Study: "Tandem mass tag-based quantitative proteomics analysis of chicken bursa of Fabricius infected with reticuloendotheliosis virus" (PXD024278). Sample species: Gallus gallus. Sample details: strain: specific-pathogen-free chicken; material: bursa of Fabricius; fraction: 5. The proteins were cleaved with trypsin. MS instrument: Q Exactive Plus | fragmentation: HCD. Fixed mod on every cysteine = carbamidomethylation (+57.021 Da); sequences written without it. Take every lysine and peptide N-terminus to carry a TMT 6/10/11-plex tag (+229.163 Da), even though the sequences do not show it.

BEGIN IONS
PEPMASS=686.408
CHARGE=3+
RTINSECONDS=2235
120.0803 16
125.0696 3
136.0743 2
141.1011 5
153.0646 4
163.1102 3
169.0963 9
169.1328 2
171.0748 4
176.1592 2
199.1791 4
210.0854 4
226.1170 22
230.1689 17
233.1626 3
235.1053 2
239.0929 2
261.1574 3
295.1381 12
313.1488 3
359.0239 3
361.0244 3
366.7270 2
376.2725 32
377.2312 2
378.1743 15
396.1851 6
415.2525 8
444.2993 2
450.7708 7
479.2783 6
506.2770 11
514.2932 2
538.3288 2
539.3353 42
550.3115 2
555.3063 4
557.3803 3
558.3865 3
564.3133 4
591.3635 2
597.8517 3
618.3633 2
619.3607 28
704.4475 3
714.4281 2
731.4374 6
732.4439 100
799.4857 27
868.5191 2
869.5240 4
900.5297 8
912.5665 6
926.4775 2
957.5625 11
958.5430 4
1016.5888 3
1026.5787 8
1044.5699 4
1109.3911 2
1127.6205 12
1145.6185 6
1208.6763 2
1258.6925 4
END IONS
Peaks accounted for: 376.2725 (y1+), 539.3353 (y2+), 799.4857 (y4+), 912.5665 (y5+), 377.2312 (b1+), 506.2770 (b2+), 619.3607 (b3+), 732.4439 (b4+), 900.5297 (b6+), 714.4281 (b4-H2O+), 1026.5787 (b8-H2O+), 1127.6205 (b9-H2O+), 591.3635 (a3+), 704.4475 (a4+), 141.1011 (int(PA-CO)), 169.0963 (int(PA)), 226.1170 (int(PAG)), 233.1626 (int(IF-CO)), 261.1574 (int(IF)), 313.1488 (int(PAGS)), 415.2525 (int(STLI)), 120.0803 (F immonium), 136.0743 (Y immonium), 230.1689 (whole tag)
Top candidate: FELLPAGSTLIFYK (secure)
Modifications: only the fixed ones
Elemental formula: C95[13C]8H159N17[15N]2O24
Theoretical neutral mass: 2056.2014 Da
Share of listed intensity explained: 70%
Cleavages seen: 9 of 13
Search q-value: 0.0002
Source protein: Torsin-1A-interacting protein 1 (TOR1AIP1, A0A8V0YFE8)
Species: Gallus gallus
Measured neutral mass: 2056.202 Da